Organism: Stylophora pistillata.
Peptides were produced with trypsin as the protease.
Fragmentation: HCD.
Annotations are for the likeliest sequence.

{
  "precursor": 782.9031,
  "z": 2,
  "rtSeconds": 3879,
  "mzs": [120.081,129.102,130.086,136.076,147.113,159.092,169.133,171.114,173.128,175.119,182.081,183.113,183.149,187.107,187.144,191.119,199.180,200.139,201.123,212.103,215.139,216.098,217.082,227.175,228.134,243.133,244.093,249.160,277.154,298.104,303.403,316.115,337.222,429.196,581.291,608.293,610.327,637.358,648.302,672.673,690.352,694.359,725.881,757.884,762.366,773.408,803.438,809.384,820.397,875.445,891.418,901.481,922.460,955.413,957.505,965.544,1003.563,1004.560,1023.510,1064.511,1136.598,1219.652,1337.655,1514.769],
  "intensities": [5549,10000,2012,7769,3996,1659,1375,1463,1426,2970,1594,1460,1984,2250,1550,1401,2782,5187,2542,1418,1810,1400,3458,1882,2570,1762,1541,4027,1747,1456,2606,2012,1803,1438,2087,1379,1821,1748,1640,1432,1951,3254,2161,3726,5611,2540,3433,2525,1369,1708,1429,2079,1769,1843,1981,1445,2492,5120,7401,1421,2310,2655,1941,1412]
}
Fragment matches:
* 147.11 = y1
* 637.36 = y5
* 965.54 = y8
* 1337.66 = y11
* 725.88 = y12++
* 228.13 = b2
* 129.10 = y1-H2O
* 130.09 = y1-NH3
* 1023.51 = b9-H2O
* 200.14 = a2
* 120.08 = immonium F
Proposed sequence: NLNEENTILEFTK (90%)
Modifications: none | Bonds covered: 5 of 12 | Organism: Stylophora pistillata | Neutral mass: 1563.792 Da